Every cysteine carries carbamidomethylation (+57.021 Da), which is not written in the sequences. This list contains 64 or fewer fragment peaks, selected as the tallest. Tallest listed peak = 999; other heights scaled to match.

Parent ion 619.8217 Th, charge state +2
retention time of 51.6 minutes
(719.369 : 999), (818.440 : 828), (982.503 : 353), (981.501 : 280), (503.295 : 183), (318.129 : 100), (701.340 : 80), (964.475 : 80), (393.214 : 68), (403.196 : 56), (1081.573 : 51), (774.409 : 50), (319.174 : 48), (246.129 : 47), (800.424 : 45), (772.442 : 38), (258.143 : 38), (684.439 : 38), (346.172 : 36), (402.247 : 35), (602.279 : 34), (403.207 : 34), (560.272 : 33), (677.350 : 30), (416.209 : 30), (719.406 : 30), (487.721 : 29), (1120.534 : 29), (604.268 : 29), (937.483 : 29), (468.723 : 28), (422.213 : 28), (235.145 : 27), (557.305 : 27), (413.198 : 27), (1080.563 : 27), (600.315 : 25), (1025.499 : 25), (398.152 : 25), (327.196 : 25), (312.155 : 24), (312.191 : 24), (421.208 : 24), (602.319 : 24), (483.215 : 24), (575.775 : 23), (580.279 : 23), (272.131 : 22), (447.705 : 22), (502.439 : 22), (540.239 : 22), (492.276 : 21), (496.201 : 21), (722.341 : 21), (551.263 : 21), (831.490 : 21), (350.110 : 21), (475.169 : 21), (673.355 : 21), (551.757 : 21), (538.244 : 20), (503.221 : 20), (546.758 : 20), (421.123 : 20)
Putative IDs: {"SAVYVTDTINR": "very strong"}
Modifications: none | Mass error: -1.1 ppm | Matched intensity: 61% | Bonds covered: 6 of 10 | Protein's organism: Schizosaccharomyces pombe | Order not fixed by the main ion series: S1-A2, T6-D7, I9-R11
Peak assignments:
- b3, 258.14
- int. TDT, 318.13
- a4, 393.21
- y3, 402.25
- b4-18, 403.20
- b4, 421.21
- y4, 503.30
- y5-18, 600.32
- y6, 719.37
- y7-18, 800.42
- y7, 818.44
- y8-17, 964.48
- y8, 981.50
- y9, 1080.56

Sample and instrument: The biological source of the sample is Schizosaccharomyces pombe 927. Recorded for this sample: material: mitochondria; extract: anti-cMyc immunoprecipitate. Enzyme: trypsin. The spectra were recorded on timsTOF Pro.